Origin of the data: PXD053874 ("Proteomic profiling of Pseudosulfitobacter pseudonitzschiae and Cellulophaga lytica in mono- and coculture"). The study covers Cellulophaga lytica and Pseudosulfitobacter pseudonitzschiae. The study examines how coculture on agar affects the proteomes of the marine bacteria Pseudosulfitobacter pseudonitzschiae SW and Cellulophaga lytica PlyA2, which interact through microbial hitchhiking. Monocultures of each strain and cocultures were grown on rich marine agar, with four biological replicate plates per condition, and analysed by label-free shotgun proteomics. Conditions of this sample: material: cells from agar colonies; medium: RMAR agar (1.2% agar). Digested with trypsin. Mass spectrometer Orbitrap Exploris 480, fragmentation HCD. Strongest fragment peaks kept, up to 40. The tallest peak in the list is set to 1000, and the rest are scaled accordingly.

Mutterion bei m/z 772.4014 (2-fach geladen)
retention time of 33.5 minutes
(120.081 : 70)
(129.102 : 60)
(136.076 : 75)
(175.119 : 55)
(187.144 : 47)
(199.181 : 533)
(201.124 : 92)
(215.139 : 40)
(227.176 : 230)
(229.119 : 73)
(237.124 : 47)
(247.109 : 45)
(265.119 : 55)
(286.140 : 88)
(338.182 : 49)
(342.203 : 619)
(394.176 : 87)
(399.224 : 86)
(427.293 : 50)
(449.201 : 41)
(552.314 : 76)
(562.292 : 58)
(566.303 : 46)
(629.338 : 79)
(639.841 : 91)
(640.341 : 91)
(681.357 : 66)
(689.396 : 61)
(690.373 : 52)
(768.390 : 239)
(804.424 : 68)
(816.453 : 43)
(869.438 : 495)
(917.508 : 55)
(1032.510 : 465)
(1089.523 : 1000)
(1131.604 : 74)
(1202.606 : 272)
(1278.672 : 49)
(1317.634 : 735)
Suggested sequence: LIDLGYTSETIYR
Reliability: 90%
Mods: none
Molecular formula: C70H110N16O23
Share of listed intensity explained: 84%
Cleavages seen: 10 of 12
Protein match: OmpA/MotB domain protein (Celly_0087, F0RFW2)
Location: 46-58
Organism: Cellulophaga lytica
Neutral mass: 1542.788 Da
Residues the ladder does not order: T10-I11
Explained peaks:
(120.081 : 70) "?"
(129.102 : 60) "?"
(136.076 : 75) "imm Y"
(175.119 : 55) "y1"
(187.144 : 47) "internal TI-CO"
(199.181 : 533) "a2"
(201.124 : 92) "internal ID-CO"
(215.139 : 40) "internal TI"
(227.176 : 230) "b2"
(229.119 : 73) "internal ID"
(237.124 : 47) "internal YT-CO"
(247.109 : 45) "internal YT-H2O"
(265.119 : 55) "internal YT"
(286.140 : 88) "internal DLG"
(338.182 : 49) "y2"
(342.203 : 619) "b3"
(394.176 : 87) "?"
(399.224 : 86) "internal IDLG"
(427.293 : 50) "?"
(449.201 : 41) "internal DLGY"
(552.314 : 76) "y4"
(562.292 : 58) "?"
(566.303 : 46) "?"
(629.338 : 79) "?"
(639.841 : 91) "?"
(640.341 : 91) "?"
(681.357 : 66) "y5"
(689.396 : 61) "?"
(690.373 : 52) "?"
(768.390 : 239) "y6"
(804.424 : 68) "?"
(816.453 : 43) "?"
(869.438 : 495) "y7"
(917.508 : 55) "?"
(1032.510 : 465) "y8"
(1089.523 : 1000) "y9"
(1131.604 : 74) "?"
(1202.606 : 272) "y10"
(1278.672 : 49) "?"
(1317.634 : 735) "y11"